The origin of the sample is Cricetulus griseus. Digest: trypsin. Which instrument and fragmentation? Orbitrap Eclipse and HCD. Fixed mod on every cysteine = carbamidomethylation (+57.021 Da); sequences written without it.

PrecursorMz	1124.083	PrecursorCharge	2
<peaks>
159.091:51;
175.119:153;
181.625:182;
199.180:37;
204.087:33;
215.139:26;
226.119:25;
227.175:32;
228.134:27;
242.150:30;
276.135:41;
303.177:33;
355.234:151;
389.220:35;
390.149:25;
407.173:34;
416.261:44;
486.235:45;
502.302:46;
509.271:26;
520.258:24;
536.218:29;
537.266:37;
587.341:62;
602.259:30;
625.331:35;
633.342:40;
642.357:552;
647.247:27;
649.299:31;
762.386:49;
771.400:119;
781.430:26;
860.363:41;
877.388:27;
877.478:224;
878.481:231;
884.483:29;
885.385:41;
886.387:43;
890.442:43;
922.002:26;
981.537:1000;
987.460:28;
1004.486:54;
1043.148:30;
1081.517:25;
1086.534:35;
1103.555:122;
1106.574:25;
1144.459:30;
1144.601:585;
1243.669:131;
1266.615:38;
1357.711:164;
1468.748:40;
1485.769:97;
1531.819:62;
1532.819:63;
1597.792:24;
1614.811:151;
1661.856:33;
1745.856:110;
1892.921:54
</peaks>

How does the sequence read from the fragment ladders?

Precursor m/z = 1124.083, charge = 2+, neutral mass = 2246.151 Da.

y-ion ladder, read starting at the C-terminus, from H2O plus a proton (19.018):
y1 175.119: +156.101 = R
y2 303.177: +128.058 = Q
y3 416.261: +113.084 = L/I
y5 642.357: +226.096 = tentatively E + P, order unknown
y6 771.400: +129.043 = E
y7 884.483: +113.083 = L/I
y8 981.537: +97.054 = P
y9 1144.601: +163.064 = Y
y10 1243.669: +99.068 = V
y11 1357.711: +114.042 = N
y12 1485.769: +128.058 = Q
y13 1614.811: +129.042 = E
y14 1745.856: +131.045 = M
y15 1892.921: +147.065 = F
Mass difference, last y ion to MH+: 354.24 = a gap (residues unknown)

b series, reading in from the N-terminus, initial value a proton (1.007):
b2 227.175: +226.168 = tentatively L/I + L/I
b3 355.234: +128.059 = Q
b4 502.302: +147.068 = F
b5 633.342: +131.040 = M
b6 762.386: +129.044 = E
b7 890.442: +128.056 = Q
b8 1004.486: +114.044 = N
b9 1103.555: +99.069 = V
b10 1266.615: +163.060 = Y

Combined: (226.168 Da)QFMEQNVYPLE(226.096 Da)LQR. These steps give only the mass of each gap. Read L as L or I.

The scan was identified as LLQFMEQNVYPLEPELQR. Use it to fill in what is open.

226.168 Da is LL, whose residues add up to 226.168.
226.096 Da is PE, whose residues add up to 226.095.
The whole peptide comes to 2246.141 Da, against 2246.151 measured.

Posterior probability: 0.99
Peak identities:
| m/z | ion |
|---|---|
| 175.119 | y1+ |
| 199.180 | a2+ |
| 227.175 | b2+ |
| 242.150 | internal-LQ |
| 276.135 | internal-QF |
| 303.177 | y2+ |
| 355.234 | b3+ |
| 389.220 | internal-LQF |
| 407.173 | internal-QFM |
| 416.261 | y3+ |
| 502.302 | b4+ |
| 520.258 | internal-LQFM |
| 536.218 | internal-QFME |
| 625.331 | y5-NH3+ |
| 633.342 | b5+ |
| 642.357 | y5+ |
| 762.386 | b6+ |
| 771.400 | y6+ |
| 884.483 | y7+ |
| 890.442 | b7+ |
| 981.537 | y8+ |
| 987.460 | b8-NH3+ |
| 1004.486 | b8+ |
| 1086.534 | b9-NH3+ |
| 1103.555 | b9+ |
| 1144.601 | y9+ |
| 1243.669 | y10+ |
| 1266.615 | b10+ |
| 1357.711 | y11+ |
| 1468.748 | y12-NH3+ |
| 1485.769 | y12+ |
| 1597.792 | y13-NH3+ |
| 1614.811 | y13+ |
| 1745.856 | y14+ |
| 1892.921 | y15+ |